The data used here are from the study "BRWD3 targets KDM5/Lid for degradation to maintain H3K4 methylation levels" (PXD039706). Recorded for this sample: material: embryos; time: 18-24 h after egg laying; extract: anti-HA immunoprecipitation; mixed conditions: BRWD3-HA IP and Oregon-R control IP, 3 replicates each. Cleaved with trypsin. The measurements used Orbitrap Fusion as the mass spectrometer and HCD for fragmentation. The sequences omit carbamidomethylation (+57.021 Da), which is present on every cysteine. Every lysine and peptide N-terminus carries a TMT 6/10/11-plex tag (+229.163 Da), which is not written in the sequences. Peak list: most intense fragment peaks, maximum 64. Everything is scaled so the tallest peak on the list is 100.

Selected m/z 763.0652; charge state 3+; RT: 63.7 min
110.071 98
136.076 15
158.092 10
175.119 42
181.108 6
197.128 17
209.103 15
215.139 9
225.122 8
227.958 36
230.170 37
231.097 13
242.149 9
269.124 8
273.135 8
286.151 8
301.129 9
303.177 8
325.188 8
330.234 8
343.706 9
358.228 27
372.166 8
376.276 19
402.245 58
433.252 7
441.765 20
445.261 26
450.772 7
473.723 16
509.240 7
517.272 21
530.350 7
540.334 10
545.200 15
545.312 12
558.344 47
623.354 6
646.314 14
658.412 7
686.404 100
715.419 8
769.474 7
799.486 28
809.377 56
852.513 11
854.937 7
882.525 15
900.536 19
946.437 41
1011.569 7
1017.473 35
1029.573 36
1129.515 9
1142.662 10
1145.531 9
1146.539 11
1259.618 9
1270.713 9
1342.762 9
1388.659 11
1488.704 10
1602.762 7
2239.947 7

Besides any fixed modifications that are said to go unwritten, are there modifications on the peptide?
No, none.

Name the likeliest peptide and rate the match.
QSLQLTELQAHYEDVQR
Confidence: 99%

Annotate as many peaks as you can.
175.119 → y1+
303.177 → y2+
402.245 → y3+
517.272 → y4+
646.314 → y5+
809.377 → y6+
946.437 → y7+
473.723 → y7++
1017.473 → y8+
509.240 → y8++
1145.531 → y9+
1488.704 → y12+
358.228 → b1+
445.261 → b2+
558.344 → b3+
686.404 → b4+
799.486 → b5+
900.536 → b6+
1029.573 → b7+
1142.662 → b8+
1270.713 → b9+
158.092 → y1-NH3+
286.151 → y2-NH3+
540.334 → b3-H2O+
882.525 → b6-H2O+
1011.569 → b7-H2O+
330.234 → a1+
530.350 → a3+
658.412 → a4+
181.108 → int(AH-CO)
197.128 → int(LT-H2O)
209.103 → int(AH)
215.139 → int(LT)
231.097 → int(TE)
242.149 → int(LQ)
273.135 → int(HY-CO)
301.129 → int(HY)
372.166 → int(AHY)
545.200 → int(HYED)
110.071 → Imm-H
136.076 → Imm-Y
230.170 → whole tag
1146.539 → y9+ iso1